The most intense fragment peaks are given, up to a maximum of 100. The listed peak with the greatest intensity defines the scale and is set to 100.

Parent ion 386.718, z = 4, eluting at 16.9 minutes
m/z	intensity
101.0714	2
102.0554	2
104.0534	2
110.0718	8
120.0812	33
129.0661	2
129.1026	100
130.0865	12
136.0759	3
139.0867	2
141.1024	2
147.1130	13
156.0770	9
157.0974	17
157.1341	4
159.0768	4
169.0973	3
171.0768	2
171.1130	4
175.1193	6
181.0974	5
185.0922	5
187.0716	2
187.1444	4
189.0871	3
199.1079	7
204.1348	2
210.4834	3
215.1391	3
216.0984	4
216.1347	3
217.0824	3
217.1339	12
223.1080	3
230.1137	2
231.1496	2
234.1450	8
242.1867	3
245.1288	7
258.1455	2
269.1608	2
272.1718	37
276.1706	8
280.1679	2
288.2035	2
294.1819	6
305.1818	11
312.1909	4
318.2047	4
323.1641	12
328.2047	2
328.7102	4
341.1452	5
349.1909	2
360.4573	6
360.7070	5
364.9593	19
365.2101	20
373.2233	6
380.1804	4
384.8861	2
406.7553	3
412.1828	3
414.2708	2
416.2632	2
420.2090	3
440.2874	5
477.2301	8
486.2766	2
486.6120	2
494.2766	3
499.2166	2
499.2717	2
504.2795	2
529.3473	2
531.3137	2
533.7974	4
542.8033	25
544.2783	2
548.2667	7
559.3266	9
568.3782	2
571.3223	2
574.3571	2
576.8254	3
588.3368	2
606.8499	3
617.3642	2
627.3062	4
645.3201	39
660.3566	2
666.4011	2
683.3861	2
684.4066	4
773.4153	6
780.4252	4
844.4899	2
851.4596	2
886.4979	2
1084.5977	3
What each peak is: y1 +K 147.1130, y2 +S 234.1450, y3 +A 305.1818, y4 +D 420.2090, y5 +G 477.2301, y6 +A 548.2667, y7 +P 645.3201, y7++ 323.1641, y8 +K 773.4153, y9 +I 886.4979, y10++ +T 494.2766, y11 +P 1084.5977, y11++ 542.8033, y12++ +K 606.8499, y14+++ +PF 486.2766, y14++++ 364.9593, b2 +SP 185.0922, y1-H2O 129.1026, y1-NH3 130.0865, y2-H2O 216.1347, y5-H2O++ 230.1137, y7-H2O 627.3062, y11-H2O++ 533.7974, a2 157.0974, int PTI-H2O 294.1819, int PTI 312.1909, int PAGD 341.1452, int PFK 373.2233, int PAGDA 412.1828, int KPTI 440.2874, int PAGDAS 499.2166, int PFKPT 571.3223, int PFKPTI 684.4066, immonium F 120.0812, y14++++ isotope 365.2101, y14+++ isotope 486.6120
First choice: SPFKPTIKPAGDASK [firm]
Molecular formula: C70H114N18O21
Monoisotopic mass: 1542.8406 Da
Cleavages seen: 14 of 14
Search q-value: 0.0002

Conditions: Derived from Actinia fragacea. Experimental condition: extract: SDT buffer protein extract, trypsin digest. Protease for the digest: trypsin. The measurements used Q Exactive HF as the mass spectrometer and HCD for fragmentation.